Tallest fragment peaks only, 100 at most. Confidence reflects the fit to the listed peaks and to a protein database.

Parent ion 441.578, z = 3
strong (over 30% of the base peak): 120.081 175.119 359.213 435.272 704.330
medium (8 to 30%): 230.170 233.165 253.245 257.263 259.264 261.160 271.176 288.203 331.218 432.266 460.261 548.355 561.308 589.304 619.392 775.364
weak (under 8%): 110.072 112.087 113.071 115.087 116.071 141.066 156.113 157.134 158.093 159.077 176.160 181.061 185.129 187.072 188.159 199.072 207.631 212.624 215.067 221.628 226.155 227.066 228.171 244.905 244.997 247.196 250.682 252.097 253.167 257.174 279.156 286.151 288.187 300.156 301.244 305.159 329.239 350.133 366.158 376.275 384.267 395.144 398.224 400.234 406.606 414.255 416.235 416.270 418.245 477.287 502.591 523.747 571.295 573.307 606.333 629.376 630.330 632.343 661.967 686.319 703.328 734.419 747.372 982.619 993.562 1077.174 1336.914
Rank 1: (tmt)-ETEDALFLR
Posterior probability: 99%
Modified residues: a TMT 6/10/11-plex tag on the N-terminus
Formula: C56[13C]4H96N13[15N]O19
Monoisotopic mass: 1321.7081 Da
Matched intensity: 76%
Cleavages seen: 8 of 8
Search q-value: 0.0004
Observed mass: 1321.712 Da
Order not fixed by the main ion series: none
Explained peaks: 112.087 imm(R-NH3), 120.081 imm(F), 157.134 int. AL-CO, 158.093 y1-NH3, 159.077 int. DA-CO, 175.119 y1, 185.129 int. AL, 187.072 int. DA, 230.170 cleaved tag, 233.165 int. LF-CO, 261.160 int. LF, 271.176 y2-NH3, 288.203 y2, 300.156 int. DAL, 331.218 a1, 359.213 b1, 418.245 y3-NH3, 432.266 a2, 435.272 y3, 460.261 b2, 548.355 y4, 561.308 a3, 571.295 b3-H2O, 589.304 b3, 619.392 y5, 686.319 b4-H2O, 704.330 b4, 734.419 y6, 747.372 a5, 775.364 b5

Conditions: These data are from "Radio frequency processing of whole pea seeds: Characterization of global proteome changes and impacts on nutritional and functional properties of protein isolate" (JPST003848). The biological source of the sample is Lathyrus oleraceus subsp. oleraceus. Protein isolate from pea seeds, TMT labelling, fractionation into 8 fractions per plex, LC-MS/MS on Q Exactive. Protein digestion was performed with trypsin. The peptides were measured on Q Exactive.